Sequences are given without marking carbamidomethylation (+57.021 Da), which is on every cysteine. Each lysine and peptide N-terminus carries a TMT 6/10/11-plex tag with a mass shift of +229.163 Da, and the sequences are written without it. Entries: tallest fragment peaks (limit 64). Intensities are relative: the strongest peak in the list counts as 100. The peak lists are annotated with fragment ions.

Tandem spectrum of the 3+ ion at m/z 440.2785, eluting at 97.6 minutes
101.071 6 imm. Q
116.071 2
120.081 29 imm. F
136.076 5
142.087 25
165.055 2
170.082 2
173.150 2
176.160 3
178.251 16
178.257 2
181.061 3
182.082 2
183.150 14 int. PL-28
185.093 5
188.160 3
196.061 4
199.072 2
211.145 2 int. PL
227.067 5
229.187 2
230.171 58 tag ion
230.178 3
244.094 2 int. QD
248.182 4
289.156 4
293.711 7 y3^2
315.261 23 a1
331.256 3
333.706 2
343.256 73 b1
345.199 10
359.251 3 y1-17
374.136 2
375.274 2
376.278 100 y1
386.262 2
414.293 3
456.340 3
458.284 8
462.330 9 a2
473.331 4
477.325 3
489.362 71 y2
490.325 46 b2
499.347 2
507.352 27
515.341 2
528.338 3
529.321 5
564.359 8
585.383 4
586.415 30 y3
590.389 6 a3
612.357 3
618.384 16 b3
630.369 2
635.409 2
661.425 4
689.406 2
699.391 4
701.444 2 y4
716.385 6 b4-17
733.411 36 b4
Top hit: LFQDPLK
ID confidence: firm
Other contenders: none close
Formula: C57[13C]8H105N11[15N]2O15
Theoretical neutral mass: 1317.8062 Da
Error: +5.6 ppm
Share of listed intensity explained: 72%
Observed mass: 1317.814 Da
Residues whose order the peaks leave open: none

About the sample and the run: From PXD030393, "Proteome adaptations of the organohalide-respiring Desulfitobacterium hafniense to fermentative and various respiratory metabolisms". Organism: Desulfitobacterium hafniense DCB-2. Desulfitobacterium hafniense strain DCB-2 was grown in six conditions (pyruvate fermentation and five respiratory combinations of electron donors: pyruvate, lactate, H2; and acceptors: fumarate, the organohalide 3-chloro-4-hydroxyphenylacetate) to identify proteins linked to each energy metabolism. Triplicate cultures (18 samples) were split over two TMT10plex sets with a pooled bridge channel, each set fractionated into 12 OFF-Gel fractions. Sample details: strain: DCB-2; material: cells; extract: OFF-Gel peptide fraction; fraction: 06. Digestion enzyme: trypsin. The mass spectrometer used was Orbitrap Fusion Lumos, with HCD as the fragmentation method.